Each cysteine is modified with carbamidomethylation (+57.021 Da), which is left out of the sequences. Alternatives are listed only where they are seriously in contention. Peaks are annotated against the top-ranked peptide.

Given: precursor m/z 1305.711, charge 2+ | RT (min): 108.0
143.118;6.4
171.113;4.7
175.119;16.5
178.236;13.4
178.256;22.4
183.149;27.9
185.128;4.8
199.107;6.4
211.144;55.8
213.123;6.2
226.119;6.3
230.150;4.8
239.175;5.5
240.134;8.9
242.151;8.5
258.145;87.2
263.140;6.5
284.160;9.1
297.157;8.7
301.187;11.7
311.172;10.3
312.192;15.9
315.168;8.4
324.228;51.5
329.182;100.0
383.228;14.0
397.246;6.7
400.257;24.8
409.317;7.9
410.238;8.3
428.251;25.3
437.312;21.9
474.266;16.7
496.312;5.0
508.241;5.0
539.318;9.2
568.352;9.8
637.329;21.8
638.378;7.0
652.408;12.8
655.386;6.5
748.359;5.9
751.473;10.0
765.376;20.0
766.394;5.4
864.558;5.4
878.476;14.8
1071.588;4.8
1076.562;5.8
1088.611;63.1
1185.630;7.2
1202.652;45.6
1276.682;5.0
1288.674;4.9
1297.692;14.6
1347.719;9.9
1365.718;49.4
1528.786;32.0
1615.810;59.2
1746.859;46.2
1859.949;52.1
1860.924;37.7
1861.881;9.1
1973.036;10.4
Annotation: 143.118 is int(GL-CO), 171.113 is int(GL), 175.119 is y1, 183.149 is int(PL-CO), 185.128 is int(LA), 211.144 is int(PL), 230.150 is a3, 240.134 is b3-H2O, 242.151 is int(LQ), 258.145 is b3, 301.187 is a4, 311.172 is b4-H2O, 324.228 is int(PLI), 329.182 is b4, 400.257 is a5, 410.238 is b5-H2O, 428.251 is b5, 437.312 is int(PLIL), 474.266 is y4, 568.352 is int(PLILM), 637.329 is y5, 638.378 is b7, 655.386 is int(PLILMS), 748.359 is y6-NH3, 751.473 is b8, 864.558 is b9, 878.476 is y7, 1071.588 is y9-NH3, 1088.611 is y9, 1185.630 is y10-NH3, 1202.652 is y10, 1347.719 is y11-H2O, 1365.718 is y11, 1528.786 is y12, 1615.810 is y13, 1746.859 is y14, 1859.949 is y15, 1973.036 is y16
Best candidate: SGLAVPLILMSYYNPLLQYGLER (prob. 0.99)
PTMs: none
Theoretical neutral mass: 2609.3927 Da
Explained intensity: 78%
Neutral mass: 2609.407 Da
Residues the ladder does not order: S1-L3, P6-L7, P15-L16, L17-Q18, G20-E22

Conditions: The sample was sourced from Moorella thermoacetica ATCC 39073. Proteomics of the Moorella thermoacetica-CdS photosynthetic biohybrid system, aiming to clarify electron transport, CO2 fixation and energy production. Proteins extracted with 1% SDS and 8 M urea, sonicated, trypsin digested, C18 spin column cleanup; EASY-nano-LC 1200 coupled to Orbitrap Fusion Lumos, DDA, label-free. Experimental condition: strain: ATCC 39073. Proteins were subjected to digestion with trypsin. Spectra were acquired by HCD fragmentation; the instrument was Orbitrap Fusion Lumos.